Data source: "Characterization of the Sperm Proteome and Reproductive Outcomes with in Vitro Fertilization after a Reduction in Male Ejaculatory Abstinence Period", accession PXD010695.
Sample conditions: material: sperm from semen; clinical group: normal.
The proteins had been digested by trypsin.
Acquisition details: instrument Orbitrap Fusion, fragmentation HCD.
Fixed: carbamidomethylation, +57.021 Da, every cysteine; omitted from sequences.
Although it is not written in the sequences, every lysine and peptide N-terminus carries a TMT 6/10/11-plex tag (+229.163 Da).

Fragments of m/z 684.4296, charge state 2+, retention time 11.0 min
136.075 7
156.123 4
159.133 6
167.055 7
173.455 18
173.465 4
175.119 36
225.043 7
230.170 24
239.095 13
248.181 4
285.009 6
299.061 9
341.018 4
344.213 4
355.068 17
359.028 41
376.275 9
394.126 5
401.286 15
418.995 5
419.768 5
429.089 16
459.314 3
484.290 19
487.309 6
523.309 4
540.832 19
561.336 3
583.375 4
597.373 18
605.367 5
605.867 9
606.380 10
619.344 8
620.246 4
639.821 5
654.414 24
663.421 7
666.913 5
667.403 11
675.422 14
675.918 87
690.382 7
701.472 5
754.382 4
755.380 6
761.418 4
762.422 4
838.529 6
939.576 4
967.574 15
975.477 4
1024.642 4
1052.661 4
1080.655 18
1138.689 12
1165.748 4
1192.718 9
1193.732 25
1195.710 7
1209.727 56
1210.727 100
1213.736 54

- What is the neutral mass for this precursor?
  1366.845 Da, the result of (m/z minus 1.00728) times 2.

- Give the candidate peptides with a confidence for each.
  NKHEIIR [0.95]

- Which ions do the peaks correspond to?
  y1 = 175.119 | cleaved tag = 230.170 | b1 = 344.213 | y3 = 401.286 | b4++ = 484.290 | b5++ = 540.832 | b6++ = 597.373 | p-H2O++ = 675.422 | p-NH3++ = 675.918 | b2 = 701.472 | b3 = 838.529 | a4 = 939.576 | b4 = 967.574 | y6 = 1024.642 | a5 = 1052.661 | b5 = 1080.655 | a6 = 1165.748 | b6 = 1193.732

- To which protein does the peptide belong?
  Protein diaphanous homolog 1 (DIAPH1, O60610), residues 213 to 219.

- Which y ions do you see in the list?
  y1, y3 and y6.

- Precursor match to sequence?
  The error is -0.3 ppm relative to the theoretical m/z of 684.4298.

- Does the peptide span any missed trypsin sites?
  The count is 1, after K2.